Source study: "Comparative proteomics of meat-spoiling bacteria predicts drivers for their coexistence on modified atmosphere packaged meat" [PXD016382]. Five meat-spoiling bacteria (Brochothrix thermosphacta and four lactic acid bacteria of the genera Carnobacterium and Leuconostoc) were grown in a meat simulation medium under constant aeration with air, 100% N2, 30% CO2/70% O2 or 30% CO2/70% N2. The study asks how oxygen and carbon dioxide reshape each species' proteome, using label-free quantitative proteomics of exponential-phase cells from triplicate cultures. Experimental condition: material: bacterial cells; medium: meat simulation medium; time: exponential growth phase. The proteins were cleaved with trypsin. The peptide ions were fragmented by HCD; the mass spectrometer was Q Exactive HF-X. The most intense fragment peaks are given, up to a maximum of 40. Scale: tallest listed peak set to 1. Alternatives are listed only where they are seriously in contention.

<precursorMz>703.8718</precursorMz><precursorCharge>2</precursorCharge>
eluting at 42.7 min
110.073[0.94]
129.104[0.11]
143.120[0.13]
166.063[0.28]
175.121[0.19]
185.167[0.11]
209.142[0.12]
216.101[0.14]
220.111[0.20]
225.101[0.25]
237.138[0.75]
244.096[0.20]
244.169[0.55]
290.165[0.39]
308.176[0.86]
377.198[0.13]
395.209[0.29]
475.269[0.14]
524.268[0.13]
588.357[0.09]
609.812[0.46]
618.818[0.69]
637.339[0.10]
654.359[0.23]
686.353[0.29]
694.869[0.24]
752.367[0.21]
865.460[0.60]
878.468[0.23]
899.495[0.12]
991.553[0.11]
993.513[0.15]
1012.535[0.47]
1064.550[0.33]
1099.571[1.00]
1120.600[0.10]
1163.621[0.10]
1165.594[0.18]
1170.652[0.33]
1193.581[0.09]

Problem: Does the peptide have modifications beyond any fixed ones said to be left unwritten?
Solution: Nope.

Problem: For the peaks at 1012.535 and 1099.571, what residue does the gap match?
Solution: That is a gap of 87.036, so it matches serine (S) (residue mass 87.032).

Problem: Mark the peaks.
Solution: {"1099.571": "y_10", "110.073": "Imm-H", "308.176": "b_3", "618.818": "y_11 2+", "865.460": "y_8", "1012.535": "y_9", "609.812": "y_11-H2O 2+", "290.165": "b_3-H2O", "395.209": "b_4", "225.101": "int(HS)", "694.869": "parent-H2O 2+", "175.121": "y_1", "475.269": "y_5", "143.120": "a_2", "524.268": "b_5-H2O", "377.198": "b_4-H2O", "588.357": "y_6"}

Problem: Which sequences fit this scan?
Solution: {"GIHSFYNLSAAAR": "99%"}
Looks chimeric with: VHASLAQELDVPK (2+, m/z 703.90): b_2 237.138, y_2 244.169, y_8 899.495, b_10 1064.550, b_11 1163.621, y_11 1170.652